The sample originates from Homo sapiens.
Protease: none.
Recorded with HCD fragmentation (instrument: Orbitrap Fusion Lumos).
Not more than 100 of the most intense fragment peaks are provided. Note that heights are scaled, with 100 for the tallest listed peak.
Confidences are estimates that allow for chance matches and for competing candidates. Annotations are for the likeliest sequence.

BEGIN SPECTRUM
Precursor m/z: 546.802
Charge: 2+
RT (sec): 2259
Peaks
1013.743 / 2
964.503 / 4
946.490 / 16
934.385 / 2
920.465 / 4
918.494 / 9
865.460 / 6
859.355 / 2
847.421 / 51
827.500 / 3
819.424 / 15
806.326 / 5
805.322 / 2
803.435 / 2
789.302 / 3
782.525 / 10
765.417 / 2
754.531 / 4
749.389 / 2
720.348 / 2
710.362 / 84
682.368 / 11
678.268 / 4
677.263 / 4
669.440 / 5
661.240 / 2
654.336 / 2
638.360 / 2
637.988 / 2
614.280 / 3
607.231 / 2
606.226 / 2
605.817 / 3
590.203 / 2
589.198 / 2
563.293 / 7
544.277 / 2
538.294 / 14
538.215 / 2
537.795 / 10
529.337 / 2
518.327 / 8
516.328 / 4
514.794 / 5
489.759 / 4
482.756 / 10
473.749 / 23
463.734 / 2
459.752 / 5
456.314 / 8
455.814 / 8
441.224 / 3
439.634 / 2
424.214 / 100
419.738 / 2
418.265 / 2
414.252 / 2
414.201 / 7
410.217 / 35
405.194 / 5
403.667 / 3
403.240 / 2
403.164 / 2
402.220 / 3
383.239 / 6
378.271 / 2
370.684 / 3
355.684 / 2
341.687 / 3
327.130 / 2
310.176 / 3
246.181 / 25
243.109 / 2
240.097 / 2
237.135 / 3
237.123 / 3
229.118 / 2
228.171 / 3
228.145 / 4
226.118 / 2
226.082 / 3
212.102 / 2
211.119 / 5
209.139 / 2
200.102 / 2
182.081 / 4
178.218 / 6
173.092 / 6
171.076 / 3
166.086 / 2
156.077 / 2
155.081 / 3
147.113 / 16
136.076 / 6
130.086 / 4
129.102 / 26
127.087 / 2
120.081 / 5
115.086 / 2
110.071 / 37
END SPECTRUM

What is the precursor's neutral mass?
Taking the proton mass 1.00728 off the m/z and then multiplying by 2 gives 1091.589 Da.

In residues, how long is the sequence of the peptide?
9 residues in total.

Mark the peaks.
147.11 [y1], 246.18 [y2], 383.24 [y3], 865.46 [y7], 228.15 [b2], 563.29 [b5], 710.36 [b6], 355.68 [b6++], 847.42 [b7], 424.21 [b7++], 946.49 [b8], 473.75 [b8++], 129.10 [y1-H2O], 130.09 [y1-NH3], 228.17 [y2-H2O], 211.12 [b2-NH3], 200.10 [b4-NH3++], 682.37 [a6], 819.42 [a7], 918.49 [a8], 537.80 [parent-H2O++], 209.14 [internal HV-CO], 237.14 [internal HV], 110.07 [imm H], 120.08 [imm F]

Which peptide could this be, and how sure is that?
ARTSFFHVK
Reliability: 0.99

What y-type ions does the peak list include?
y1, y2, y3 and y7.

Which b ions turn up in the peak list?
b2, b5, b6, b7 and b8.

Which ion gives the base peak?
What appears at m/z 424.214 is b7++, namely the first 7 residues (ARTSFFH), charge 2+.